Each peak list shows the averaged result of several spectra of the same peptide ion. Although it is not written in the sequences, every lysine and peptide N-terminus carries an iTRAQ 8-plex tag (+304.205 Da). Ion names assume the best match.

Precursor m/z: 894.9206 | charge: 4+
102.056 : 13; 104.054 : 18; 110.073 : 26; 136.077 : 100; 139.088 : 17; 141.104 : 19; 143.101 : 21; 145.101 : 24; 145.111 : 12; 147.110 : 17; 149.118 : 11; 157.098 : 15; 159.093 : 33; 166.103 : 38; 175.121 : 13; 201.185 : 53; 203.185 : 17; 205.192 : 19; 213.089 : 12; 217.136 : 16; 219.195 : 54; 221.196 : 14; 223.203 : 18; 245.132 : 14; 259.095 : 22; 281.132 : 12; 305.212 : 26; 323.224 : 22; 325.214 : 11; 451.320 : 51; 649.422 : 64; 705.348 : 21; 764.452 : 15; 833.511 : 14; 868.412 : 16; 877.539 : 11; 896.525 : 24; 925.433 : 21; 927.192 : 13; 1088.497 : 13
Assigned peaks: 102.056 = E immonium, 104.054 = M immonium, 136.077 = Y immonium, 305.212 = intact tag, 325.214 = y3²⁺, 451.320 = y1, 649.422 = y3, 705.348 = b5, 764.452 = y4, 868.412 = b6, 877.539 = y5, 925.433 = b7, 1088.497 = b8
Sequence: GGDGNYGYN(deam)AATEEYGN(deam)MIDMGILDPTK
P(correct): 90%
Elemental formula: C140[13C]14H234N36[15N]2O55S2
Theoretical neutral mass: 3575.6534 Da
Taxon: Escherichia coli
Residues whose order the peaks leave open: G1-N5, N9-I23, P26-T27

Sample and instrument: Species sampled: Escherichia coli. The fragments were produced by HCD.